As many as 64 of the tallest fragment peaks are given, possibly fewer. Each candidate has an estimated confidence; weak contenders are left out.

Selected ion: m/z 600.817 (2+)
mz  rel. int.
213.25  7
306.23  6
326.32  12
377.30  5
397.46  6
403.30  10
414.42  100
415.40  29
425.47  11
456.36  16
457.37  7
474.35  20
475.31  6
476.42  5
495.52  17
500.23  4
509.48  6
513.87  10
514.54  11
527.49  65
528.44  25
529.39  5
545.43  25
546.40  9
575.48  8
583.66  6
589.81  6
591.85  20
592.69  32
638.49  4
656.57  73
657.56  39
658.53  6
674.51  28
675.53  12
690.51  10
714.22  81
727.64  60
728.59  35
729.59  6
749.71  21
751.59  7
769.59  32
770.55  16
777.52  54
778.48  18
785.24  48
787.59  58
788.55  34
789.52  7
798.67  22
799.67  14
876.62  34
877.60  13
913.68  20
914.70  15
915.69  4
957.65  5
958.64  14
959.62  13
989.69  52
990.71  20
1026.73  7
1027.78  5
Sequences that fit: {"SSLDAAELPAAR": "99%"}
Elemental formula: C50H85N15O19; Monoisotopic mass: 1199.6146 Da; Matched intensity: 59%; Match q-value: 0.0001; Protein: alanine--tRNA ligase (SELMODRAFT_422552, D8SIT1); Location: 194-205; Organism: Selaginella moellendorffii; Precursor neutral mass: 1199.619 Da; Residues whose order the peaks leave open: P9-R12
Peak assignments: y4-NH3 at 397.46 | b4 at 403.30 | y4 at 414.42 | y4 iso1 at 415.40 | b5-H2O at 456.36 | b5-H2O iso1 at 457.37 | b5 at 474.35 | b5 iso1 at 475.31 | y5-H2O at 509.48 | y10 2+ at 513.87 | y5 at 527.49 | y5 iso1 at 528.44 | b6 at 545.43 | b6 iso1 at 546.40 | precursor-H2O 2+ at 591.85 | y6-H2O at 638.49 | y6 at 656.57 | y6 iso1 at 657.56 | b7 at 674.51 | b7 iso1 at 675.53 | y7 at 727.64 | y7 iso1 at 728.59 | b8-H2O at 769.59 | b8-H2O iso1 at 770.55 | b8 at 787.59 | b8 iso1 at 788.55 | y8 at 798.67 | y8 iso1 at 799.67 | y9 at 913.68 | y9 iso1 at 914.70

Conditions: The material is from Selaginella moellendorffii. Sample conditions: run type: fraction series; material: green tissue; extract: native protein extract, size exclusion chromatography; fraction: SEC fraction 20. The protein sample was treated with trypsin for digestion. Instrument | Orbitrap Fusion Lumos. Fragment masses are of low resolution, good to about 0.5 m/z.